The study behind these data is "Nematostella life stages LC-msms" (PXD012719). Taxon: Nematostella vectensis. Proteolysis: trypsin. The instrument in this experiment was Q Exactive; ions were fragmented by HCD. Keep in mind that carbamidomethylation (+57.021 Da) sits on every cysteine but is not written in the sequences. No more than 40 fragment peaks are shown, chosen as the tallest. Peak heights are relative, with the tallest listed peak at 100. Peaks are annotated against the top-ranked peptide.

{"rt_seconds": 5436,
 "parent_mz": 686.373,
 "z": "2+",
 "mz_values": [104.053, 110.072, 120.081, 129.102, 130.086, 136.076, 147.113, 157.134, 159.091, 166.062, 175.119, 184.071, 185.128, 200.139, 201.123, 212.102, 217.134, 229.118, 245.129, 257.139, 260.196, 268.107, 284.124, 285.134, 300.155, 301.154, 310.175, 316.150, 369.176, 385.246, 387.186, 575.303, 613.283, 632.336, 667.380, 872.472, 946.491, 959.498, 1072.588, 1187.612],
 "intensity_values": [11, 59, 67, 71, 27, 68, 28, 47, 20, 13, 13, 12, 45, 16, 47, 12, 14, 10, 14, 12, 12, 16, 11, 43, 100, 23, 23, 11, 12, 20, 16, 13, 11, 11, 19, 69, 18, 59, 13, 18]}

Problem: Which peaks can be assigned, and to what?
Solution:
- y(1), 147.11
- y(2), 260.20
- y(5), 575.30
- y(8), 872.47
- y(9), 959.50
- y(10), 1072.59
- y(11), 1187.61
- b(2), 185.13
- b(3), 300.16
- y(1)-H2O, 129.10
- y(1)-NH3, 130.09
- a(2), 157.13
- DIS internal, 316.15
- ADIS internal, 387.19
- PSIAED internal, 613.28

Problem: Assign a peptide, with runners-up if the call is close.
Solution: LADISPSIAEDLK
Chance of being right: 99%
Runners-up: none in contention

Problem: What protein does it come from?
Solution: phosphoethanolamine N-methyltransferase (NEMVEDRAFT_v1g245654, A7SJF3), residues 174 to 186; number of other genes with the same peptide: 1.

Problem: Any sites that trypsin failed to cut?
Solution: Missed cleavages: none.